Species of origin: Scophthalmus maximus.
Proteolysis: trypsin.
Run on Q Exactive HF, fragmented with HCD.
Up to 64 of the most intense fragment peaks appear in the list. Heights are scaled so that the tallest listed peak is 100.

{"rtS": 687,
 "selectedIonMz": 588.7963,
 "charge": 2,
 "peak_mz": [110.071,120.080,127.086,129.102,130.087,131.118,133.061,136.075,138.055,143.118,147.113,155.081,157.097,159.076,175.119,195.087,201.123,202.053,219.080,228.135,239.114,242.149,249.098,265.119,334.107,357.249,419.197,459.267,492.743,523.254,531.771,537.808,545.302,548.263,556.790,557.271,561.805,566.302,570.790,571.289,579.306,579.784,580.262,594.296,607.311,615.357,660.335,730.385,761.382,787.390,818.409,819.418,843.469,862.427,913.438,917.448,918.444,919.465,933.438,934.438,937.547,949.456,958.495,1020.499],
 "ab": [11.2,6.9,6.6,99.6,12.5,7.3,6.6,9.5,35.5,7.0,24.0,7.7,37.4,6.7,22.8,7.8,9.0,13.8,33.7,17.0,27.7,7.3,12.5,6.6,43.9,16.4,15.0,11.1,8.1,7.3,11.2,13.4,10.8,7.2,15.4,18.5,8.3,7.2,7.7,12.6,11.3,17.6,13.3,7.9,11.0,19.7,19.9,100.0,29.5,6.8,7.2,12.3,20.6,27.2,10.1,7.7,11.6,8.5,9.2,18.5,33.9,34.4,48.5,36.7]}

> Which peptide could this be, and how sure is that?
1. GVASTTDDALAR 99%

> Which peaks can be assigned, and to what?
129.10	a2
157.10	b2
175.12	y1
228.14	b3
545.30	y5
579.78	prec-H2O(2+)
660.34	y6
761.38	y7
862.43	y8
913.44	b10-H2O
949.46	y9
1020.50	y10

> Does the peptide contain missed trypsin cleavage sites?
Missed sites: 0.

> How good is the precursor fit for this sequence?
Compared with the calculated m/z (588.7964), the error amounts to -0.2 ppm.

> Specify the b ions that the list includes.
b2 and b3.

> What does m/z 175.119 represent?
The peak at m/z 175.119 belongs to y1, i.e. the last residue (R), charge 1+.